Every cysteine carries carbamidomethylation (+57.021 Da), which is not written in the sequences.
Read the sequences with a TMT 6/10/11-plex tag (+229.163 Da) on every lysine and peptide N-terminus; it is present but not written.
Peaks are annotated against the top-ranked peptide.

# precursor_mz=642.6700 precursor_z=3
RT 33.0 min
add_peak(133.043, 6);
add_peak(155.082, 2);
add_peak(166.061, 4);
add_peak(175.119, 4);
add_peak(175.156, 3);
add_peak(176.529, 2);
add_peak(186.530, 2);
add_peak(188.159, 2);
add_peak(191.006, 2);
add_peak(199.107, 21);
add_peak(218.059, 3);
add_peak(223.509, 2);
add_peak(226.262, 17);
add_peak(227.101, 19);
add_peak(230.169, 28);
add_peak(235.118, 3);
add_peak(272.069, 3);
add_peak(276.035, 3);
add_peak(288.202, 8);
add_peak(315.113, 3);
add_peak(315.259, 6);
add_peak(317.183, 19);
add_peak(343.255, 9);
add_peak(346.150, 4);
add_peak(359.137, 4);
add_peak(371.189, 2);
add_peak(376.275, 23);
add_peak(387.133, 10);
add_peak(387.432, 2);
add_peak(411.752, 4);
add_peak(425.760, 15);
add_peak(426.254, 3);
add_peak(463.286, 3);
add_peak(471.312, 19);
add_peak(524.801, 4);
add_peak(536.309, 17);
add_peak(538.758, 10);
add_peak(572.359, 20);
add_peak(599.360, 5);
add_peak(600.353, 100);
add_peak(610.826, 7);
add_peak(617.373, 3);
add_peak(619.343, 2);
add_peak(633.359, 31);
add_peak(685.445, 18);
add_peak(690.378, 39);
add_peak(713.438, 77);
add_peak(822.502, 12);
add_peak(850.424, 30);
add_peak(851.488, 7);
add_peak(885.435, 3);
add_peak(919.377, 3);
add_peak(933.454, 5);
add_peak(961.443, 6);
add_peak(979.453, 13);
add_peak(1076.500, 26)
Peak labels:
376.275  y1
536.309  y2
633.359  y3
317.183  y3^2
690.378  y4
850.424  y5
979.453  y6
1076.500  y7
538.758  y7^2
343.255  b1
471.312  b2
600.353  b3
713.438  b4
425.760  b5^2
961.443  y6-H2O
315.259  a1
572.359  a3
685.445  a4
155.082  GP internal
199.107  PE-CO internal
218.059  CG internal
227.101  PE internal
235.118  HP internal
315.113  CGP internal
387.133  PEC internal
133.043  imm. C(cam)
230.169  cleaved tag
Rank 1: LQEIHPECGPCK
How sure: 99%
PTMs: only the fixed ones
Protein match: General transcription factor 3C polypeptide 1 (GTF3C1, Q12789)
Residues: 310-321
Taxon: Homo sapiens
Precursor neutral mass: 1924.988 Da

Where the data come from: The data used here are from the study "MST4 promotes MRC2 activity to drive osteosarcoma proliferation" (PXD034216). Sample species: Homo sapiens. Protein digestion was performed with trypsin. Instrument: Orbitrap Fusion (fragmentation by HCD).